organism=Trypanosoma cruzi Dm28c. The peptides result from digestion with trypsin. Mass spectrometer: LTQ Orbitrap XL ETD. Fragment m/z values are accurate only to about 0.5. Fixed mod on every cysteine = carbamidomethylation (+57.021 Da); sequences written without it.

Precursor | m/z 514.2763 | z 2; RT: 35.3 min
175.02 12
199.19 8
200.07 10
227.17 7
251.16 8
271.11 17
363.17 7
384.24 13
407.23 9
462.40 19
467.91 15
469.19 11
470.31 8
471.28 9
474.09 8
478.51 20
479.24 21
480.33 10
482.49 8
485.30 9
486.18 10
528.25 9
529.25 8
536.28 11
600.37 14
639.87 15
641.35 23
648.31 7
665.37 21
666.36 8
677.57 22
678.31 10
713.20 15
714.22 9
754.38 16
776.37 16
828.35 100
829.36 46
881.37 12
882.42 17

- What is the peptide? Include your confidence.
  AKYEEFIK (confidence 99%)

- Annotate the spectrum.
  828.35: y6; 829.36: y6 isotope; 665.37: y5; 881.37: b7; 536.28: y4; 200.07: b2; 407.23: y3; 666.36: y5 isotope; 474.09: b4-H2O; 363.17: b3; 648.31: y5-NH3